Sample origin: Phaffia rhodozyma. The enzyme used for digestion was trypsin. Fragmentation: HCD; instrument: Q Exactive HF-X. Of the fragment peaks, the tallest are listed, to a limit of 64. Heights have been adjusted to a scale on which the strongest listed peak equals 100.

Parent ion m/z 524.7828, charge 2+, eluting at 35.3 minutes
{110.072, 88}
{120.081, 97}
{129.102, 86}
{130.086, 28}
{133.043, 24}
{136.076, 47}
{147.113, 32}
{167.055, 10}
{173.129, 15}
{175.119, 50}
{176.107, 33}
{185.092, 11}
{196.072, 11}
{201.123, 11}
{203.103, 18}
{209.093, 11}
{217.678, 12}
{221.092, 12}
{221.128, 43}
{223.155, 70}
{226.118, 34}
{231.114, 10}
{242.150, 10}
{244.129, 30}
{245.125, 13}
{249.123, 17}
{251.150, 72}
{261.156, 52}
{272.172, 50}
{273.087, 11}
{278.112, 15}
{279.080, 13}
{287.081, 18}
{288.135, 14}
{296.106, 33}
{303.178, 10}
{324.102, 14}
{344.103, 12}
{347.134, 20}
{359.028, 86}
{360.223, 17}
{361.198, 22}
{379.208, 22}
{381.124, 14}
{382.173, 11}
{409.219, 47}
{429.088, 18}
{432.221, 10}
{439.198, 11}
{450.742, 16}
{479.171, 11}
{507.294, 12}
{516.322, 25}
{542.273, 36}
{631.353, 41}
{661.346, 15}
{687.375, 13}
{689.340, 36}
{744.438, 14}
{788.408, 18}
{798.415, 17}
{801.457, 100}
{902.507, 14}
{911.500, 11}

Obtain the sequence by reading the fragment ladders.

The precursor at m/z 524.7828 with charge 2+ has a neutral mass of 1047.551 Da.

The y-ion series, read from the C-terminus, with a start of 19.018 (water plus a proton):
y1 147.113: +128.095 = K
y2 261.156: +114.043 = N
y3 360.223: +99.067 = V
y4 507.294: +147.071 = F
y6 798.415: +291.121 = a gap (could be Q + Y, in either order)
y7 911.500: +113.085 = L/I
Interval from the last y ion to the full peptide (MH+): 137.06 = H

b ions: N-terminus first, starting mass one proton (1.007):
b2 251.150: +250.143 = a gap (could be H + L/I, in either order)
b3 379.208: +128.058 = Q
b4 542.273: +163.065 = Y
b5 689.340: +147.067 = F
b6 788.408: +99.068 = V
Remainder from the last b ion to MH+ minus water: 242.14 = a gap (could be E + L/I, or K + N, in either order)

The matching peptide is HLQYFVNK; 1047.550 Da is its calculated mass. The masses do not tell L from I, so that choice is not read from the ladders.

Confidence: 99%
Interpreted peaks: [(110.07, "immonium H"), (120.08, "immonium F"), (129.10, "y1-H2O"), (130.09, "y1-NH3"), (136.08, "immonium Y"), (147.11, "y1"), (223.16, "a2"), (244.13, "y2-NH3"), (251.15, "b2"), (261.16, "y2"), (360.22, "y3"), (361.20, "b3-H2O"), (379.21, "b3"), (439.20, "internal QYF"), (507.29, "y4"), (542.27, "b4"), (661.35, "a5"), (689.34, "b5"), (788.41, "b6"), (798.42, "y6"), (911.50, "y7")]